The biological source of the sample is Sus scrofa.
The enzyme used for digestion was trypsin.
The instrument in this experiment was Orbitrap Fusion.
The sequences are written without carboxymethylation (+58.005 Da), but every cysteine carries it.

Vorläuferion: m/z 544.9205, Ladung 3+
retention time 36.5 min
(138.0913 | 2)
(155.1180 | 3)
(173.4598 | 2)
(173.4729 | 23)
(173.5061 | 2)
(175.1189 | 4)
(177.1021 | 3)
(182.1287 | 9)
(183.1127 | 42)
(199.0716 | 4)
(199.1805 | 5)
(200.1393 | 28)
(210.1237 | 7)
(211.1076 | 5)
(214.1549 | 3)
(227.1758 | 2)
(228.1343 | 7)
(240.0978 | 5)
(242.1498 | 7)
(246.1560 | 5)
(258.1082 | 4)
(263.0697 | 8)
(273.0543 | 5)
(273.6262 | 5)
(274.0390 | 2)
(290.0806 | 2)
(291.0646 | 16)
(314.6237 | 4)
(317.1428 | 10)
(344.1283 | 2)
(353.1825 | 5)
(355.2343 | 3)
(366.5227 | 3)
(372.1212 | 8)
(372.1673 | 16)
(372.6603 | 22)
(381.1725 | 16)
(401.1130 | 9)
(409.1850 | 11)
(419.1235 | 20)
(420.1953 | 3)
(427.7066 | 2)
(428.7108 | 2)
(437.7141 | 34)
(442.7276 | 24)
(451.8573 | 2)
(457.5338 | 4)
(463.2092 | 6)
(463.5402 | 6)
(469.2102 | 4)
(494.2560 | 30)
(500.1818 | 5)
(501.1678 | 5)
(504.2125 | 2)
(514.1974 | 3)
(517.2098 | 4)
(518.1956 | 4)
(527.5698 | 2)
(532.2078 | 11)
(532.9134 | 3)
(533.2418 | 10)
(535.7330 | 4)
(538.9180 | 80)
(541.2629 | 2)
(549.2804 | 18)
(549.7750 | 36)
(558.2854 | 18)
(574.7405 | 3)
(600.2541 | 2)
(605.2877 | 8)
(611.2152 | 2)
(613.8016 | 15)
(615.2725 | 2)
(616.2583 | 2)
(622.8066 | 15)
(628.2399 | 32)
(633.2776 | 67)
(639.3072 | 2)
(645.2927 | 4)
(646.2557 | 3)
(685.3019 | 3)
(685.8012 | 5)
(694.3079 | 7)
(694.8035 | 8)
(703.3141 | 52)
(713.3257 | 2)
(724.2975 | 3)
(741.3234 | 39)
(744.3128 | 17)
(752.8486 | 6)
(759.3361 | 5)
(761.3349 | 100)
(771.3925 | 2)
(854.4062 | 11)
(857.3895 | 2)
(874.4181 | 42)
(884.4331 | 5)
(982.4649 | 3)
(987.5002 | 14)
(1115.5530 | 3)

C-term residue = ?
R, that is, arginine.

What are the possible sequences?
QVCEQLIQSHM[+31.9898]AR, 0.90

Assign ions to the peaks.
{"y6": 761.3349, "precursor-H2O(3+)": 538.9180, "y5": 633.2776, "y11(2+)": 703.3141, "y7": 874.4181, "b6-H2O": 741.3234, "y9-NH3(2+)": 549.7750, "y7(2+)": 437.7141, "b5-H2O": 628.2399, "y8(2+)": 494.2560, "a2": 200.1393, "y6-NH3(2+)": 372.6603, "int. CEQ": 419.1235, "y9-H2O(2+)": 549.2804, "y9(2+)": 558.2854, "y6-NH3": 744.3128, "y6(2+)": 381.1725, "int. CE": 291.0646, "y6-H2O(2+)": 372.1673, "y10(2+)": 622.8066, "y10-H2O(2+)": 613.8016, "y8": 987.5002, "b7-H2O": 854.4062, "int. CEQL": 532.2078, "y3": 409.1850, "y5(2+)": 317.1428, "int. CEQ-H2O": 401.1130, "y11-NH3(2+)": 694.8035, "int. CE-CO": 263.0697, "b3-NH3": 372.1212, "b2": 228.1343, "int. QL": 242.1498, "b2-H2O": 210.1237, "b11(2+)": 694.3079, "y12(2+)": 752.8486, "int. CE-H2O": 273.0543, "int. EQ-H2O": 240.0978, "int. LI-CO": 199.1805, "b4-NH3": 501.1678, "y4(2+)": 273.6262, "b6": 759.3361, "b4-H2O": 500.1818, "y2": 246.1560, "b11-H2O(2+) iso1": 685.8012, "b2-NH3": 211.1076, "y1": 175.1189, "y11(3+)": 469.2102, "int. EQ": 258.1082, "b4": 518.1956, "b5": 646.2557, "int. QLI": 355.2343, "y9": 1115.5530, "int. QL-CO": 214.1549, "b11-H2O(2+)": 685.3019, "b8-H2O": 982.4649, "y7-NH3": 857.3895, "y5-H2O": 615.2725, "y7-H2O(2+)": 428.7108, "int. LI": 227.1758}